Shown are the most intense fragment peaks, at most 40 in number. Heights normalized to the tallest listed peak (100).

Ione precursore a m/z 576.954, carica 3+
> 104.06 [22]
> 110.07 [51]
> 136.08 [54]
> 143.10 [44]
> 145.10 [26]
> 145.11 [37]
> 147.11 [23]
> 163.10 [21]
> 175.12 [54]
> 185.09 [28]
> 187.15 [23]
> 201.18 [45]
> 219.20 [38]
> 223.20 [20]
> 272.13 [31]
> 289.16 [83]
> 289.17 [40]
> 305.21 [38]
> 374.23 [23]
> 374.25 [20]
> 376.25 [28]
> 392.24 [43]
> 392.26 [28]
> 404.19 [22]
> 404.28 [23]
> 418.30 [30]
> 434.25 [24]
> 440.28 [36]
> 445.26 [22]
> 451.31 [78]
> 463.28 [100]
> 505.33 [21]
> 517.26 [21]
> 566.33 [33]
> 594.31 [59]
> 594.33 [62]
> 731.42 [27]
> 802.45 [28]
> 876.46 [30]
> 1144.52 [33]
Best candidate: (itraq8)-SAMMTTATILDNR
Match confidence: very strong
Chemical formula: C64[13C]7H125N20[15N]O24S2
Share of listed intensity explained: 33%
Cleavages seen: 8 of 12
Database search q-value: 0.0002
Residues the ladder does not order: S1-A2, M4-T6, T8-I9
Ion assignments: 104.06 = Imm-M, 175.12 = y(1), 272.13 = y(2)-NH3, 289.16 = y(2), 404.19 = y(3), 463.28 = b(2), 517.26 = y(4), 566.33 = a(3), 594.33 = b(3), 731.42 = y(6), 802.45 = y(7)

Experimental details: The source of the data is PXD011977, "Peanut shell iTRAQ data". The biological material was derived from Arachis hypogaea. Conditions of this sample: run type: fraction series; material: shell; extract: high-pH reversed-phase peptide fraction; itraq channels: mixed treatment conditions. Proteins were subjected to digestion with trypsin. Analysis was carried out on TripleTOF 5600.